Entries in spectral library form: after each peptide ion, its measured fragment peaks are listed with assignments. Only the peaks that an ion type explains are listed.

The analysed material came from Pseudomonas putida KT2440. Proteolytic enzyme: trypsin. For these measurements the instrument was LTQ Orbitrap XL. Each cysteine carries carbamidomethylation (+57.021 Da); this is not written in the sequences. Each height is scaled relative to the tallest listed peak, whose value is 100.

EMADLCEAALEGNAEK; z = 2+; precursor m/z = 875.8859
233.096 40 a2
243.080 10 b2-18
261.091 34 b2
314.117 14 b3-18
361.116 4 internal-CEA
429.144 53 b4-18
447.153 22 b4
518.257 56 y5
542.226 8 b5-18
647.300 45 y6
760.383 46 y7
831.424 55 y8
902.459 62 y9
1031.502 59 y10
1191.531 100 y11
1304.609 23 y12
1419.646 25 y13
1490.688 16 y14
Reliability: near certain